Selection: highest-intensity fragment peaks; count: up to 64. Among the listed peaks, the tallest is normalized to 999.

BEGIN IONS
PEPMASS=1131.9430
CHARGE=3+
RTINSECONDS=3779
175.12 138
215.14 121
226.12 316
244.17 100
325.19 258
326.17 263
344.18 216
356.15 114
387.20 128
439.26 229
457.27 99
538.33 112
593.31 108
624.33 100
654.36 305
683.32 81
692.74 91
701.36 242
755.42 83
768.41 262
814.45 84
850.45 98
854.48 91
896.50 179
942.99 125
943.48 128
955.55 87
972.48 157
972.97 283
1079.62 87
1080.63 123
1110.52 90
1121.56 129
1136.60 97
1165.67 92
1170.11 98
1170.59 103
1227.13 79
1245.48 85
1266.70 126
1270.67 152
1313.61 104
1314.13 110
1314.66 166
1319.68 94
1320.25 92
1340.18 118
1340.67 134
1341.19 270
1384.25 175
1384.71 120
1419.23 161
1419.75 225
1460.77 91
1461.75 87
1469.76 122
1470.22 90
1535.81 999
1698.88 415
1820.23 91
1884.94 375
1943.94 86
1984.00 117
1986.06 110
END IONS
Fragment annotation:
y1 175.12
y3 387.20
y6 654.36
y8 896.50
y12 1266.70
y15 1535.81
y15++ 768.41
y16 1698.88
y17 1884.94
y17++ 942.99
y18 1984.00
y22++ 1227.13
y23++ 1270.67
y26++ 1384.25
y27++ 1419.75
b3 344.18
b4 457.27
b8 755.42
b27++ 1419.23
y28-NH3++ 1460.77
b3-H2O 326.17
b4-H2O 439.26
b5-H2O 538.33
a2 215.14
Leading candidate: ELTIVAGAVSN[Deamidated]QLLVWYPATALADNKPVAPDR
Confidence: low
Also possible: ELTIVAGAVSNQ[Deamidated]LLVWYPATALADNKPVAPDR [low]
Same sequence; the site is what is uncertain.
Measured neutral mass: 3392.807 Da

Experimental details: The biological source of the sample is Homo sapiens. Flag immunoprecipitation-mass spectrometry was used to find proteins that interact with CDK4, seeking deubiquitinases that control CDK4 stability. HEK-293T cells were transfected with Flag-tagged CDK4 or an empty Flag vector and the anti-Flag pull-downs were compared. HEK-293T cells transfected with Flag-CDK4 or Flag empty vector for 48 h, NP-40 lysis, Flag M2-agarose immunoprecipitation, SDS-PAGE, in-gel digestion; Orbitrap Fusion Lumos LC-MS/MS. Sample conditions: strain: HEK-293T; material: cells; genotype: Flag-CDK4 overexpression; treatment: anti-Flag immunoprecipitation; time: 48 h after transfection; extract: Flag M2-agarose pull-down, SDS-PAGE. The enzyme used for digestion was trypsin. How were the spectra acquired? On Orbitrap Fusion Lumos, using HCD.